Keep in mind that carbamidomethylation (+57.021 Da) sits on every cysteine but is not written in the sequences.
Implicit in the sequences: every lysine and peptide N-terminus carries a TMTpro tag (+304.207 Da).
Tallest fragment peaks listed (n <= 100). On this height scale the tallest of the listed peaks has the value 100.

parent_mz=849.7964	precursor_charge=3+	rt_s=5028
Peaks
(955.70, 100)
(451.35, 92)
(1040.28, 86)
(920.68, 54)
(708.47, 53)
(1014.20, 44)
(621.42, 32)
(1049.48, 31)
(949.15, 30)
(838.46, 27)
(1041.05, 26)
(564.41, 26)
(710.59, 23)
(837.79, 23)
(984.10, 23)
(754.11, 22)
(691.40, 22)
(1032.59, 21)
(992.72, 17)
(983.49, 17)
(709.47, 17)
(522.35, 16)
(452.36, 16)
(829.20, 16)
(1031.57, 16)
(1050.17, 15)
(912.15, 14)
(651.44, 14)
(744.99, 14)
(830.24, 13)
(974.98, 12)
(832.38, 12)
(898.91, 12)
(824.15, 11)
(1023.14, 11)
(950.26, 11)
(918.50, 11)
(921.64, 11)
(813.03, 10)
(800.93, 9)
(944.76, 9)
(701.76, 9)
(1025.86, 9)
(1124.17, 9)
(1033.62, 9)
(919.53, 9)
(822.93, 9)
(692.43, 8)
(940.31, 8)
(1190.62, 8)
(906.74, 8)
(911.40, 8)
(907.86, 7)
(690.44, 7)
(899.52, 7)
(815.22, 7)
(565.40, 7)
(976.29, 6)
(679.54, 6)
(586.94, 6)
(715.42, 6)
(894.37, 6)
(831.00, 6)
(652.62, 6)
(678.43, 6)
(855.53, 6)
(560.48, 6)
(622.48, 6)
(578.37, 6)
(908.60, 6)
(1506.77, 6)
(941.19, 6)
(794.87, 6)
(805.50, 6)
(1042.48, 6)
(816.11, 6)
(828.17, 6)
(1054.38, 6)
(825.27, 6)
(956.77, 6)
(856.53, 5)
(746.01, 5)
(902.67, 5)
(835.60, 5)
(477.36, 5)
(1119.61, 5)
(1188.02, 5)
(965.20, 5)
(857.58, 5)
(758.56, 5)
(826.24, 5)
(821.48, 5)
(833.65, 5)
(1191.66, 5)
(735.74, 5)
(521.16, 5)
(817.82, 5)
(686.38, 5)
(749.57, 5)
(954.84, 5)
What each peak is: y1 = 451.35; y1 M+1 = 452.36; b2 = 477.36; y2 = 564.41; y2 M+1 = 565.40; b3 = 578.37; y3 = 651.44; y3 M+1 = 652.62; y9^2+ = 679.54; y4-H2O = 690.44; b4 = 691.40; b4 M+1 = 692.43; y4 = 708.47; y4 M+1 = 709.47; b11^2+ = 710.59; b12-H2O^2+ = 744.99; b12^2+ = 754.11; y11^2+ = 758.56; b5 = 805.50; y5 = 855.53; b6 = 918.50; b14^2+ = 920.68; b15^2+ = 949.15; b16-H2O^2+ = 983.49; b16^2+ = 992.72; b7 = 1032.59; b7 M+1 = 1033.62; b17-H2O^2+ = 1040.28; b17^2+ = 1049.48; b8 = 1119.61; b9 = 1190.62; b9 M+1 = 1191.66; b12 = 1506.77
Peptide: TATINLNSANDSWFGSLK (prob. 0.99)
Formula: C101[13C]14H181N25[15N]4O35 | Theoretical neutral mass: 2546.3626 Da | Precursor mass error: +1.9 ppm | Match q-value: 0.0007 | Taxon: Homo sapiens | Measured neutral mass: 2546.367 Da | Specificity: one end was not made by the enzyme | Order not fixed by the main ion series: T1-A2, N10-D11

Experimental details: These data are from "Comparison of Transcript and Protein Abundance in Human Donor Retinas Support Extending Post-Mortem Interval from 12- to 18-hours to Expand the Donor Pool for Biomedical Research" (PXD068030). Taxon: Homo sapiens. Recorded for this sample: material: retina (macular punch inferior to fovea); mixed in multiplex: post-mortem interval 12 h and 18 h, 7 donors; fraction: high pH fraction 32% acetonitrile. Peptides were produced with trypsin as the protease. Fragmentation was carried out by CID, with Orbitrap Eclipse as the instrument. Fragments were measured at unit resolution, so match them within 0.5 m/z.